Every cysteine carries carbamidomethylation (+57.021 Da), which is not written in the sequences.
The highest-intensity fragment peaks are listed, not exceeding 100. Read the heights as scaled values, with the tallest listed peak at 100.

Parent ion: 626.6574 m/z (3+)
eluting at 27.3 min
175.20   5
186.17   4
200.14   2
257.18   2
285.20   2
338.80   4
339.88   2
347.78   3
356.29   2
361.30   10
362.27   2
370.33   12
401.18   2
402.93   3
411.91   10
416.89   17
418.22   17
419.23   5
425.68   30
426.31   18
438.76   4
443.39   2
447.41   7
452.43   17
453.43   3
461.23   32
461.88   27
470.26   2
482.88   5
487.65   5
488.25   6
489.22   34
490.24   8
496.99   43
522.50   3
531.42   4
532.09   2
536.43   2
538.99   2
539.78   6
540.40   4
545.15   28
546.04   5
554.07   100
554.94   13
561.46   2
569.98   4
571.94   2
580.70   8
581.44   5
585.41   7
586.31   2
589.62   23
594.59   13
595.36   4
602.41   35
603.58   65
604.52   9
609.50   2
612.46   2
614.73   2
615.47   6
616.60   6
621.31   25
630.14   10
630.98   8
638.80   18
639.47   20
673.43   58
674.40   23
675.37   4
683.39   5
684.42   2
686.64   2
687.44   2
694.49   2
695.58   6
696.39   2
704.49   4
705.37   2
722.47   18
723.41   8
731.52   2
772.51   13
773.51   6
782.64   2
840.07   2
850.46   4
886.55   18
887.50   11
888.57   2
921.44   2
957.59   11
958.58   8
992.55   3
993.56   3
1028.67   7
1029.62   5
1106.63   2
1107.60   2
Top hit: EALRDHQAANVALAGGER, near certain, 99%
Modifications: none
Elemental formula: C77H128N28O27
Calculated mass: 1876.9504 Da
Matched intensity: 61%
Bond coverage: 11 of 17
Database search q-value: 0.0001
Precursor neutral mass: 1876.950 Da
Residues the ladder does not order: E1-H6, G16-E17
Interpreted peaks:
y1: 175.20
y3: 361.30
y3 13C: 362.27
y4: 418.22
y4 13C: 419.23
b7++: 425.68
b4-H2O or b8-H2O++: 452.43
b8++: 461.23
y5: 489.22
y5 13C: 490.24
b9++: 496.99
b10++: 554.07
b11-H2O++: 594.59
y6: 602.41
b11++: 603.58
b12-H2O++: 630.14
y7: 673.43
y7 13C: 674.40
b13++: 695.58
b6: 722.47
b6 13C: 723.41
y8: 772.51
y8 13C: 773.51
b7: 850.46
y9: 886.55
y9 13C: 887.50
b8: 921.44
y10: 957.59
y10 13C: 958.58
b9: 992.55
y11: 1028.67
y11 13C: 1029.62
b10: 1106.63

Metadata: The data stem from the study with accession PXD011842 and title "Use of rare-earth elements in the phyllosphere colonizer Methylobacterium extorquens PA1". Species of origin: Methylorubrum extorquens PA1. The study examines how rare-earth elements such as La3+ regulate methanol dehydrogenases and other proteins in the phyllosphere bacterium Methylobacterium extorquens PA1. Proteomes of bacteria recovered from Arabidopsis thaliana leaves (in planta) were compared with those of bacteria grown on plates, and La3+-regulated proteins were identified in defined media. Protein digestion was performed with trypsin. Fragmentation: HCD; instrument: Orbitrap Fusion. Fragment tolerance: 0.5 m/z.